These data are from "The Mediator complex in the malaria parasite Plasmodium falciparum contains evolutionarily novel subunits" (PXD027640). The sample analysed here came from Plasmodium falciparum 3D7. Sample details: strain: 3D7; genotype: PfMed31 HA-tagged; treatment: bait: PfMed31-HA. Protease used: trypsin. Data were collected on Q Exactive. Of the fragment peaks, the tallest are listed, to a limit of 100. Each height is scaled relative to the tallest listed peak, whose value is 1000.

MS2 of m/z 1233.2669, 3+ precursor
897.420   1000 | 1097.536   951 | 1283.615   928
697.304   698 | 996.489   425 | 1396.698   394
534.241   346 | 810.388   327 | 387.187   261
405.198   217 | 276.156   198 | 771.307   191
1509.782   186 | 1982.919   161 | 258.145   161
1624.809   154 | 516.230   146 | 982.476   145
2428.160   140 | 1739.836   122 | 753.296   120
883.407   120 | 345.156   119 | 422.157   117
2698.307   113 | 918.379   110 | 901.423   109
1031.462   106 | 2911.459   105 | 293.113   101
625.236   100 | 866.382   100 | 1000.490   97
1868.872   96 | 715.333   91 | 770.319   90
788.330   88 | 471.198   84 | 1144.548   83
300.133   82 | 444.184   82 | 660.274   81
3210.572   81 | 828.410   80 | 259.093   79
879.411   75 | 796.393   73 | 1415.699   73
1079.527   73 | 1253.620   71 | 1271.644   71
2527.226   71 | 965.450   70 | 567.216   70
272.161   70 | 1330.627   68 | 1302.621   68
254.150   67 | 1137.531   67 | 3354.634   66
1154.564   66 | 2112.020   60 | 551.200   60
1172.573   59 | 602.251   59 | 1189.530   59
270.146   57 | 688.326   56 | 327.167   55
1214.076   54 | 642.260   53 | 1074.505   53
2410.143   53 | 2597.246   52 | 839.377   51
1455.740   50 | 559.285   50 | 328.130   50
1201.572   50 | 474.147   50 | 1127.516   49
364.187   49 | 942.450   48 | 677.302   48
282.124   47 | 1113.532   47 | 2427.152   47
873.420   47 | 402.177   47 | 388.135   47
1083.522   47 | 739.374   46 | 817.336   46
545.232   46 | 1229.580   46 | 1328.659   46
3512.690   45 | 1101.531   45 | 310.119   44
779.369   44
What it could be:
  WGTGSGNQLVTAVTTNKNEDDLLWTVSLYEEEK (98%)
Precursor error: -0.2 ppm
Peak labels:
mz,ion
897.420,y7
1097.536,y9
1283.615,y10
697.304,y5
996.489,y8
1396.698,y11
534.241,y4
810.388,y6
387.187,y3-18
405.198,y3
276.156,y2
771.307,b8-17
1509.782,y12
1982.919,y16
258.145,y2-18
1624.809,y13
516.230,y4-18
982.476,b10-18
1739.836,y14
883.407,b9-18
345.156,b3
422.157,YEE internal
2698.307,y23
901.423,b9
293.113,YE internal
1000.490,b10
1868.872,y15
770.319,b8-18
788.330,b8
471.198,b5-18
300.133,GNQ internal
660.274,b7
259.093,EE internal
879.411,y7-18
1079.527,y9-18
1253.620,b13-18
1271.644,b13
272.161,VTA internal
254.150,VTA-18 internal
1154.564,b12-18
551.200,YEEE internal
1172.573,b12
1214.076,y20^2
642.260,b7-18
2410.143,y20-17
2597.246,y22
1455.740,y25^2
474.147,NEDD internal
364.187,SLY internal
2427.152,y20
873.420,a9
402.177,b4
388.135,EEE internal
1083.522,b11-18
1101.531,b11